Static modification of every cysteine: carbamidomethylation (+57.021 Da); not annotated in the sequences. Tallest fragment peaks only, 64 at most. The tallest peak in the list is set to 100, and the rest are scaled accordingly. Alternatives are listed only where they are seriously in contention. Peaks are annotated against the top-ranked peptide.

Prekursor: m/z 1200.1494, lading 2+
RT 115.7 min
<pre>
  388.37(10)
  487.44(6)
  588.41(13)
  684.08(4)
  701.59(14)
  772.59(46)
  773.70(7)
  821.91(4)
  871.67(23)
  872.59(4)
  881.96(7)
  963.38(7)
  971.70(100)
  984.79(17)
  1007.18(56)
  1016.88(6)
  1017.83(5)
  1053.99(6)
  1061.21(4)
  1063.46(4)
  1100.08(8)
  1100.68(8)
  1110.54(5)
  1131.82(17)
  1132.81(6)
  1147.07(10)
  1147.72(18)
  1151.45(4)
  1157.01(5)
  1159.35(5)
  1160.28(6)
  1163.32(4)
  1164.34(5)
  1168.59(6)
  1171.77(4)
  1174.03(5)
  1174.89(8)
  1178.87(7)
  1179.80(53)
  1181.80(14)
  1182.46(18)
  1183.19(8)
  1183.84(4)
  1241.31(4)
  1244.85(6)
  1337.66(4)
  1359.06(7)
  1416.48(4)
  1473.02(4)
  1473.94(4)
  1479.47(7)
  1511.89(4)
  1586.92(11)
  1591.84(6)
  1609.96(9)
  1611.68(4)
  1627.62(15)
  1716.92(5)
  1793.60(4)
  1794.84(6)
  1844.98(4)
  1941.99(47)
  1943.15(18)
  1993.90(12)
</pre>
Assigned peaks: [(971.70, "y18^2"), (1007.18, "y19^2"), (1941.99, "y18"), (772.59, "y8"), (871.67, "y9"), (1943.15, "y18+i"), (984.79, "y10"), (1131.82, "y11"), (701.59, "y7"), (588.41, "y6"), (1586.92, "y15"), (388.37, "y4"), (1609.96, "b15-H2O"), (1359.06, "y13"), (773.70, "y8+i"), (1244.85, "y12"), (1132.81, "y11+i"), (487.44, "y5"), (1844.98, "y17"), (872.59, "y9+i"), (1473.94, "y14+i"), (1511.89, "b14-NH3"), (1473.02, "y14")]
Best hit: ISSVAPEENNNLFLVALTVGGVR
Match probability: 99%
Mods: none
Theoretical neutral mass: 2398.2856 Da
Protein: Nucleoporin NUP170 (NUP170, P38181)
Location: 423-445
Neutral mass: 2398.284 Da

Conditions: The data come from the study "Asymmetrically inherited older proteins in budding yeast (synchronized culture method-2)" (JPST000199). The material is from Saccharomyces cerevisiae. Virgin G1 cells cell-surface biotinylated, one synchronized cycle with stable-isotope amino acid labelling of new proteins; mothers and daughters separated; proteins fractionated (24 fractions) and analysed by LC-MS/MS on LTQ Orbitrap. The sample: run type: fraction series; material: daughter cells; time: one synchronized cell cycle from virgin G1 cells; fraction: 5. The proteins had been digested by trypsin. The mass spectrometer used for acquisition was LTQ Orbitrap. MS2 resolution: low (0.5 m/z tolerance).